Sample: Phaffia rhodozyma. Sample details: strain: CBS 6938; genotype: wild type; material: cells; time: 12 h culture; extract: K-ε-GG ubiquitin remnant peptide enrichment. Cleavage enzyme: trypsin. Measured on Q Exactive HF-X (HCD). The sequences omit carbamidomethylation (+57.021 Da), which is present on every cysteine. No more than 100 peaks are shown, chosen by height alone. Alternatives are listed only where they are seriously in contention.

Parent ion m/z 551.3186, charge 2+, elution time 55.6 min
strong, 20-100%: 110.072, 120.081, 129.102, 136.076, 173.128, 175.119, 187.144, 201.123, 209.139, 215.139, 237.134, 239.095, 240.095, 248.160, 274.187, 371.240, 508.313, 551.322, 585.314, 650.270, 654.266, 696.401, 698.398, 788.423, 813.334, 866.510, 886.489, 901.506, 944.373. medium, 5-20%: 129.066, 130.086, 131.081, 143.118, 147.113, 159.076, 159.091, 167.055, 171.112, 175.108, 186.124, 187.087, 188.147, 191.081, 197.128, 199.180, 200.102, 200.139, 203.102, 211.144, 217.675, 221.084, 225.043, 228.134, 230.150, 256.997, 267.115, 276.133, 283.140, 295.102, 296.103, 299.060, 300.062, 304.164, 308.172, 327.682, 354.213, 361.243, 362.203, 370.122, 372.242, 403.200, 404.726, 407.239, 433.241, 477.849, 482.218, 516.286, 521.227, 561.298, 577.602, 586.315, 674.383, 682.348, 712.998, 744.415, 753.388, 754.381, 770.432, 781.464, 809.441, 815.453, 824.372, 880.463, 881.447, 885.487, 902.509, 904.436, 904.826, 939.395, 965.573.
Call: SILNLQAGASK (probable)
Modifications: none; Molecular formula: C47H84N14O16; Mass error: +3.3 ppm; Backbone bonds with an ion: 7 of 10; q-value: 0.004; Source protein: Protein CPL1-like domain-containing protein (A0A0F7SS57); Residues: 54-64; Organism: Phaffia rhodozyma; Precursor neutral mass: 1100.623 Da; Residues the ladder does not order: S1-I2, G8-S10
Fragment annotation: 129.102 y1-H2O; 130.086 y1-NH3; 147.113 y1; 173.128 a2; 201.123 b2; 362.203 y4; 433.241 y5; 561.298 y6; 674.383 y7; 788.423 y8; 901.506 y9; 902.509 y9 M+1